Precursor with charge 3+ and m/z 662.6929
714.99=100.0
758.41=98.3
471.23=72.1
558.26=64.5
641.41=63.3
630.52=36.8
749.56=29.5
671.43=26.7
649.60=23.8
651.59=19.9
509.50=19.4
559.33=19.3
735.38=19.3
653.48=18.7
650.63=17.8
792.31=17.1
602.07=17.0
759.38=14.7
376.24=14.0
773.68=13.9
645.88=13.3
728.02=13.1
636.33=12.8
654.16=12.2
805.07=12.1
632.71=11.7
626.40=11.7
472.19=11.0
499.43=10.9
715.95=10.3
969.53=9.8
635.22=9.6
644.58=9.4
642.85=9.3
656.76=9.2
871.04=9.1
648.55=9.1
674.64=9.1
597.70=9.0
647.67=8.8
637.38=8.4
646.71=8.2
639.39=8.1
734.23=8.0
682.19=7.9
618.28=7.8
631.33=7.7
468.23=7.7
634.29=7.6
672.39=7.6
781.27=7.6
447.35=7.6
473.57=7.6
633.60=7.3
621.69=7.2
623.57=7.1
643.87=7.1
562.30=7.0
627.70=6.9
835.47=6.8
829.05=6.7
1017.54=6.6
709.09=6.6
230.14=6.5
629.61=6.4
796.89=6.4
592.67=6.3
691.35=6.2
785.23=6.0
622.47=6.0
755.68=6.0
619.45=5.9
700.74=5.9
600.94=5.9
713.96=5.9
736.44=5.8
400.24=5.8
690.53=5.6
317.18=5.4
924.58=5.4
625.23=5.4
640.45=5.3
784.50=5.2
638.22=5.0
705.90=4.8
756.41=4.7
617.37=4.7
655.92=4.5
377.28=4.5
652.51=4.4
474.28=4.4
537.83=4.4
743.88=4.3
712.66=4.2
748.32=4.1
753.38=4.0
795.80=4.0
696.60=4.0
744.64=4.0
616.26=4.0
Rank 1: [TMT6plex]-SSM[Oxidation]ALGPGAGQLLSPGAAR (0.99)
Mods: a TMT 6/10/11-plex tag on the N-terminus and oxidation on M3
Molecular formula: C81[13C]4H145N24[15N]O27S
Calculated monoisotopic mass: 1985.0567 Da
Bonds covered: 8 of 18
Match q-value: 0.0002
From protein: Transmembrane protein 200A (TMEM200A, Q86VY9)
Protein's organism: Homo sapiens
Observed mass: 1985.057 Da
Annotated peaks: 376.24 = a2, 471.23 = y5, 472.19 = y5 13C, 509.50 = b9++, 558.26 = y6, 559.33 = y6 13C, 597.70 = y13++, 602.07 = b11++, 626.40 = y14++, 656.76 = precursor-H2O+++, 671.43 = y7, 672.39 = y7 13C, 714.99 = b13++, 735.38 = b5, 736.44 = b5 13C, 749.56 = b14-H2O++, 758.41 = b14++, 784.50 = y8, 792.31 = b6 or y17++, 871.04 = b17++, 969.53 = y10, 1017.54 = b9

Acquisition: The sample material stems from Homo sapiens. Proteins were cut into peptides with trypsin. How were the spectra acquired? On Orbitrap Fusion, using CID. Low-resolution MS/MS; allow 0.5 m/z on fragment masses.